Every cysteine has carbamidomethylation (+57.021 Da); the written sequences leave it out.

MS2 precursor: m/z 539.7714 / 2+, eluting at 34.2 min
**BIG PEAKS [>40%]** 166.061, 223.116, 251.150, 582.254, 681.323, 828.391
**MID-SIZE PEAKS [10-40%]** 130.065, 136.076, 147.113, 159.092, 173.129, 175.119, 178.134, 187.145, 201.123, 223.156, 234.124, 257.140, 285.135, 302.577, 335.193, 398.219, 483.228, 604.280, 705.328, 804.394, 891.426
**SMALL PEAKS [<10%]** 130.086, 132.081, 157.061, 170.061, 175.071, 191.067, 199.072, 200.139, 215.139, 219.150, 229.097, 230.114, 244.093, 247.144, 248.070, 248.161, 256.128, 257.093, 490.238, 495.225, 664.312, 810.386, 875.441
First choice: IHFVSCSTK, 99%
PTMs: only the fixed ones; Mass error: +0.5 ppm; Matched intensity: 49%; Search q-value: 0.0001; Taxon: Cajanus cajan; Measured neutral mass: 1077.528 Da
Peak assignments:
130.086  y1-NH3
147.113  y1
219.150  internal-FV-CO
223.156  a2
247.144  internal-FV
248.070  internal-SC
248.161  y2
251.150  b2
257.140  internal-HF-CO
285.135  internal-HF
335.193  y3
398.219  b3
483.228  y8²⁺
495.225  y4
582.254  y5
681.323  y6
810.386  y7-H2O
828.391  y7

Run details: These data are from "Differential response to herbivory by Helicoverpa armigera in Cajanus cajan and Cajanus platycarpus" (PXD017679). Origin (species): Cajanus cajan. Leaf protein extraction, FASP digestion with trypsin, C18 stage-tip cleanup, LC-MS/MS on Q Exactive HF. Experimental condition: material: leaf. The enzyme used for digestion was trypsin. Instrument | Q Exactive HF.